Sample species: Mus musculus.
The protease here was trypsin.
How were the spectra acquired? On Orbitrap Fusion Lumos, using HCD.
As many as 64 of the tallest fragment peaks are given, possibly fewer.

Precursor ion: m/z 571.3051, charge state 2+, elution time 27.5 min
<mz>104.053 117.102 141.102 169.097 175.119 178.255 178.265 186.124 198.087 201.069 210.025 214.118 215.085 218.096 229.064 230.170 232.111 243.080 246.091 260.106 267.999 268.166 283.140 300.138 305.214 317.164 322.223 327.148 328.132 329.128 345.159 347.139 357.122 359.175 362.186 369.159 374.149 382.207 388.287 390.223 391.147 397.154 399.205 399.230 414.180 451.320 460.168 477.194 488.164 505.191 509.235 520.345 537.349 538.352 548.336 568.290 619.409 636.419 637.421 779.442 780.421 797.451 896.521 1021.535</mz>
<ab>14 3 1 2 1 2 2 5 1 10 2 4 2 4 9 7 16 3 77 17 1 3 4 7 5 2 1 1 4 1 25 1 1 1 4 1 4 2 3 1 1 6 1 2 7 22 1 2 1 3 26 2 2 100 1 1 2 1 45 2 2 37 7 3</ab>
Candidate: MNVC(cam)VSK(tmtpro)
Confidence in the match: almost certain
Modifications: carbamidomethylation on C4 and a TMTpro tag on K7
Molecular formula: C41[13C]7H85N11[15N]2O14S2
Calculated monoisotopic mass: 1140.5956 Da
Precursor error: +0.0 ppm
Bonds covered: 5 of 6
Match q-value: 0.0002
From protein: Heterogeneous nuclear ribonucleoprotein L (Hnrnpl, Q8R081)
Order not fixed by the main ion series: M1-N2
Assigned peaks: {"y1": 451.32, "y2": 538.35, "y3": 637.42, "y4": 797.45, "y4²⁺": 399.23, "y5": 896.52, "b2": 246.09, "b3": 345.16, "b4": 505.19, "y2-H2O": 520.35, "y3-H2O": 619.41, "y4-H2O": 779.44, "y4-NH3": 780.42, "y4-H2O²⁺": 390.22, "b2-NH3": 229.06, "b3-H2O": 327.15, "b3-NH3": 328.13, "b4-NH3": 488.16, "a2": 218.10, "a3": 317.16, "a4": 477.19, "internal NV-CO": 186.12, "internal NV": 214.12, "internal VC(cam)-CO": 232.11, "internal VC(cam)": 260.11, "internal C(cam)VS-H2O": 329.13, "internal C(cam)VS": 347.14, "internal VC(cam)V": 359.18, "internal NVC(cam)": 374.15, "imm. M": 104.05, "tag ion": 305.21}